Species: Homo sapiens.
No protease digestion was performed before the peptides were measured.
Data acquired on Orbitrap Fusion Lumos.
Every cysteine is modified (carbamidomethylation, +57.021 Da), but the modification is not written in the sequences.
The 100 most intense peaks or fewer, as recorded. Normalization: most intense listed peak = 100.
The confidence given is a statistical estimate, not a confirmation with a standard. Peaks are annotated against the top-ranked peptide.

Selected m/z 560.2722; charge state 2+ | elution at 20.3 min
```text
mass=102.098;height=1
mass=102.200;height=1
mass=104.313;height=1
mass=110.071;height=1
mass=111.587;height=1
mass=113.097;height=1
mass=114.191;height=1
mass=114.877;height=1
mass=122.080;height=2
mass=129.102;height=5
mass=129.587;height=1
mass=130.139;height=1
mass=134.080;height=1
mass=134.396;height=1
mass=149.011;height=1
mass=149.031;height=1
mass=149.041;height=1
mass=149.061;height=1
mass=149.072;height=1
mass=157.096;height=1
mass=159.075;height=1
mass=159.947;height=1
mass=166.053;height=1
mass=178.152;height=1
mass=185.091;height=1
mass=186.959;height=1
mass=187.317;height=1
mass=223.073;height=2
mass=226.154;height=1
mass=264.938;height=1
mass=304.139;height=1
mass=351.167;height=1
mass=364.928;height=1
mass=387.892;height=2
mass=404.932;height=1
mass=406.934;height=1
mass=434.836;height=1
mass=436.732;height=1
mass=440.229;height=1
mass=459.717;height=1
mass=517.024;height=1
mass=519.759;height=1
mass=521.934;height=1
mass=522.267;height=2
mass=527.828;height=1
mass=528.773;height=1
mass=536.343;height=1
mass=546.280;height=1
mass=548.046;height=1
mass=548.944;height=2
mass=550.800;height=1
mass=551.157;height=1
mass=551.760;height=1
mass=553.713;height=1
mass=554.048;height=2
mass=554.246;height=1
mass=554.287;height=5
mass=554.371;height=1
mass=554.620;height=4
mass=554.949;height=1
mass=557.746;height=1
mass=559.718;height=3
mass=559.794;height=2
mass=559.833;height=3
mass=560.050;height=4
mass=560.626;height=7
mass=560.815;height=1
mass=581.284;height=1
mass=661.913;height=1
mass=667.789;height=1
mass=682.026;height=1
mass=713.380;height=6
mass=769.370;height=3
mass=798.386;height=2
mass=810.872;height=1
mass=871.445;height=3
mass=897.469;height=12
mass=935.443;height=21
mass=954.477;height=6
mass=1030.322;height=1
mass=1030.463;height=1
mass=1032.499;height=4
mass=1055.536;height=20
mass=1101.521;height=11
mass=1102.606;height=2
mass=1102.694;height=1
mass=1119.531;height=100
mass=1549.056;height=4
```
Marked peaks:
y1 166.053
y2 223.073
y3 351.167
y6 798.386
y7 935.443
y8 1032.499
b2 185.091
b6 769.370
b7 897.469
b8 954.477
y2-CH4SO 159.075
y7-CH4SO 871.445
y7-NH3++ 459.717
b3-H2O 304.139
b7-H2O++ 440.229
a2 157.096
prec-NH3++ 551.760
prec 1119.531
immonium H 110.071
Suggested sequence: SPHRQYKGM[Oxidation], 0.99
Chemical formula: C47H74N16O14S
Monoisotopic mass: 1118.5291 Da
Share of listed intensity explained: 56%
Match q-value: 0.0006